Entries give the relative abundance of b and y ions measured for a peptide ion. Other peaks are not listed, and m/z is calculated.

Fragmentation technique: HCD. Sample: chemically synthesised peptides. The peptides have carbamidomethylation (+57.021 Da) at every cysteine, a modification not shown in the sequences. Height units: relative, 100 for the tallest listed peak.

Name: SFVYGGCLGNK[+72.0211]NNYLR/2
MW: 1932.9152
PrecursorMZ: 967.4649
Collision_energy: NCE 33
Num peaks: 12
175.12 79 y1+
235.11 100 b2+
288.20 17 y2+
334.18 27 b3+
451.27 14 y3+
679.35 15 y5+
879.47 23 y6+
993.51 17 y7+
1050.53 61 y8+
1163.62 37 y9+
1380.67 17 y11+
1437.69 29 y12+

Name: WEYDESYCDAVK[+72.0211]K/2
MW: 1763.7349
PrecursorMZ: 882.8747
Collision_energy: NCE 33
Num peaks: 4
147.11 56 y1+
316.13 78 b2+
347.23 100 y2+
517.33 28 y4+

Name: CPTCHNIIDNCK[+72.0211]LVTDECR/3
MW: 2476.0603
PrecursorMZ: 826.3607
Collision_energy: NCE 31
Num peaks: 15
175.12 100 y1+
232.60 16 y3++
385.64 6 b6++
556.24 4 b9++
613.26 34 b10++
656.23 3 b5+
680.27 1 y5+
683.81 8 y10++
741.32 9 y11++
770.27 8 b6+
854.41 1 y13++
911.43 9 y14++
949.93 1 b15++
1059.97 4 y16++
1366.61 21 y10+

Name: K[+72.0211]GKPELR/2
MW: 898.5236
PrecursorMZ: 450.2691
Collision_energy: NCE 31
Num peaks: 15
175.12 27 y1+
257.65 2 y4++
258.14 25 b2+
288.20 65 y2+
306.67 1 b5++
321.70 10 y5++
350.21 3 y6++
386.24 89 b3+
417.25 3 y3+
483.29 1 b4+
514.30 100 y4+
612.34 28 b5+
642.39 15 y5+
699.41 42 y6+
725.42 5 b6+

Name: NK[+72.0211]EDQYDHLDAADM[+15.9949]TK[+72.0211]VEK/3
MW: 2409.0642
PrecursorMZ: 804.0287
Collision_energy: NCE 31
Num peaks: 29
147.11 35 y1+
276.16 19 y2+
315.17 100 b2+
375.22 31 y3+
444.21 23 b3+
551.73 10 b8++
559.24 4 b4+
575.34 11 y4+
665.78 2 b10++
676.39 4 y5+
687.29 5 b5+
701.30 4 b11++
723.35 12 y12++
780.86 7 y13++
794.33 1 b13++
823.42 10 y6+
862.40 3 y14++
926.43 15 y15++
938.45 9 y7+
983.94 18 y16++
1048.46 20 y17++
1080.52 1 y9+
1102.44 1 b8+
1132.49 4 b18++
1148.52 5 y18++
1195.55 16 y10+
1308.64 5 y11+
1445.69 1 y12+
1587.66 2 b13+